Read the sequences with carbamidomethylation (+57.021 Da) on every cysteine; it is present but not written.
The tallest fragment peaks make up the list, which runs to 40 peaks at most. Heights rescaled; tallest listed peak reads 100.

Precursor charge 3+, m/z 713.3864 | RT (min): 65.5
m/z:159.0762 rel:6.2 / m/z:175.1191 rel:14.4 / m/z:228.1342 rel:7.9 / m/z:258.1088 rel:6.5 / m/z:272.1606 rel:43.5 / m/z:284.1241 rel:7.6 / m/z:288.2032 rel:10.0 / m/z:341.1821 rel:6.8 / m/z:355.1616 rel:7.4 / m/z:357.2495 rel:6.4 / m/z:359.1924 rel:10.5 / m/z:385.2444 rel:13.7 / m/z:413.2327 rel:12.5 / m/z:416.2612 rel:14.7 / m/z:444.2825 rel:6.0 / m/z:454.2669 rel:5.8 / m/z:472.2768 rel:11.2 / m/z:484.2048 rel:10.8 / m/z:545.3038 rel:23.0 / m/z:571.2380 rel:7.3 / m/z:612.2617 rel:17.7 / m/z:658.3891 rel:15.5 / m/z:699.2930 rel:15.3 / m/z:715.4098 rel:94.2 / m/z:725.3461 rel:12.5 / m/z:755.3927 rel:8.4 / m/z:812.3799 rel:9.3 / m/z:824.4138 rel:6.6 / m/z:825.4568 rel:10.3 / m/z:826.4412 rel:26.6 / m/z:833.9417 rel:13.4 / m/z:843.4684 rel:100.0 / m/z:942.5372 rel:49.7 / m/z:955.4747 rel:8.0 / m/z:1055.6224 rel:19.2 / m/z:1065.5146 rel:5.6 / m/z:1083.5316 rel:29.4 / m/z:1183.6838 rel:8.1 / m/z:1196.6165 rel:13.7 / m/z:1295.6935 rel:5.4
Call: TGIISPGEAEQLVQGLEQIR
Posterior probability: 0.99
Modifications: none | Chemical formula: C92H156N26O32 | Mass error: -0.2 ppm | Matched intensity: 86% | Backbone bonds with an ion: 15 of 19 | Protein match: Argininosuccinate lyase (argH, P73257) | Residues: 49-68 | Species: Synechocystis sp. | Order not shown by the fragments: T1-G2, P6-E8, A9-E10
Fragment assignments: y1 175.1191, y2 288.2032, y3 416.2612, y4 545.3038, y5 658.3891, y6 715.4098, y7 843.4684, y8 942.5372, y9 1055.6224, y10 1183.6838, y15(2+) 833.9417, b2 159.0762, b3 272.1606, b4 385.2444, b5 472.2768, b8 755.3927, b10 955.4747, b11 1083.5316, b12 1196.6165, b13 1295.6935, y7-H2O 825.4568, y7-H2O(2+) 413.2327, b5-H2O 454.2669, b11-H2O 1065.5146, a4 357.2495, a5 444.2825, VQ internal 228.1342, EQ internal 258.1088, PGE internal 284.1241, PGEA internal 355.1616, PGEAE internal 484.2048, PGEAEQ internal 612.2617

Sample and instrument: This one is from Synechocystis sp. PCC 6803 substr. GT-I. Conditions of this sample: strain: PCC 6803 substrain GT-I; material: cells; medium: BG-11; setting: turbidostat photobioreactor, artificial day-night light regime, 7% CO2. Protein digestion was performed with trypsin. How were the spectra acquired? On Q Exactive HF, using HCD.